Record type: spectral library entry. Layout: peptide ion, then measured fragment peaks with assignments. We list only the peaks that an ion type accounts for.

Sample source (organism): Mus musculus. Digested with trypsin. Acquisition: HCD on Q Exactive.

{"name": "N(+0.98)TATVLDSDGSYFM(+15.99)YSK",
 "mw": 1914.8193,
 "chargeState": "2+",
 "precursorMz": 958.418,
 "data": {"136.075": [15, "imm Y"], "147.112": [6, "y1"], "173.091": [10, "internal-TA"], "173.128": [16, "internal-TV-CO"], "189.086": [15, "a2"], "199.071": [33, "b2-H2O"], "201.123": [13, "internal-TV"], "217.081": [30, "b2"], "229.117": [6, "internal-LD"], "234.144": [10, "y2"], "270.108": [42, "b3-H2O"], "288.118": [18, "b3"], "371.155": [100, "b4-H2O"], "389.165": [28, "b4"], "397.207": [17, "y3"], "470.224": [42, "b5-H2O"], "480.245": [21, "y4-CH4SO"], "488.232": [8, "b5"], "544.241": [23, "y4"], "627.311": [16, "y5-CH4SO"], "691.310": [24, "y5"], "790.374": [13, "y6-CH4SO"], "854.377": [13, "y6"], "934.428": [20, "y8-CH4SO"], "998.426": [24, "y8"], "1049.453": [12, "y9-CH4SO"], "1113.453": [10, "y9"], "1136.483": [14, "y10-CH4SO"], "1200.480": [20, "y10"], "1251.507": [31, "y11-CH4SO"], "1315.517": [45, "y11"], "1364.598": [33, "y12-CH4SO"], "1428.604": [34, "y12"], "1463.661": [7, "y13-CH4SO"]}}
Certainty: 98%